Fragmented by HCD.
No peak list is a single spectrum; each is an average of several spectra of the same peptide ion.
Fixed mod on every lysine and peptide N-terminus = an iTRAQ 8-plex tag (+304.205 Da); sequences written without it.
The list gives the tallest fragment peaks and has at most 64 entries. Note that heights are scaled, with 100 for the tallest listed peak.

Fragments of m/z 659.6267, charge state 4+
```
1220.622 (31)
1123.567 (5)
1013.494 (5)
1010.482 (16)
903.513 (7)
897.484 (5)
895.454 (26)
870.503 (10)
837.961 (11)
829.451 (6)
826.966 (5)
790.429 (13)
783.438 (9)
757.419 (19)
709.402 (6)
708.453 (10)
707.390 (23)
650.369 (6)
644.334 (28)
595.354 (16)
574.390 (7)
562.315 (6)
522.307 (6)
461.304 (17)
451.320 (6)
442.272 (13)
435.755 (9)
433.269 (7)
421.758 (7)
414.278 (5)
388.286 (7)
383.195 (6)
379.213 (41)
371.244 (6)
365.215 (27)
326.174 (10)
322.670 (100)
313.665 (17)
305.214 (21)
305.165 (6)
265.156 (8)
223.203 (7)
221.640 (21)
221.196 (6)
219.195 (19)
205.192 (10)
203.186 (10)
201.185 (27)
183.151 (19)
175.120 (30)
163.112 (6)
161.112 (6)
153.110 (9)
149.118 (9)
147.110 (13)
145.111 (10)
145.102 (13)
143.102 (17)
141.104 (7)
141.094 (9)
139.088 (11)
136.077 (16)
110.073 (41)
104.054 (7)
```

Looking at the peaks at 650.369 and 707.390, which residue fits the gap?
The spacing of 57.021 matches glycine (G), whose residue mass is 57.021.

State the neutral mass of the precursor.
The expression (m/z − 1.00728) × 4 evaluates to 2634.478 Da.

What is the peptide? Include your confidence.
- HSDIILKPLDGMGGASIFR [0.99]

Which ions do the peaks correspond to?
104.054  Imm-M
110.073  Imm-H
175.120  y1
221.640  b1^2
265.156  b2^2
305.165  y2-NH3
305.214  cleaved tag
313.665  b3-H2O^2
322.670  b3^2
326.174  internal-PLD
379.213  b4^2
383.195  internal-PLDG
414.278  a1
435.755  b5^2
442.272  b1
522.307  y4
644.334  b3
650.369  y6
707.390  y7
708.453  b7^2
757.419  b4
826.966  y13^2
870.503  b5
895.454  y9
1010.482  y10
1123.567  y11
1220.622  y12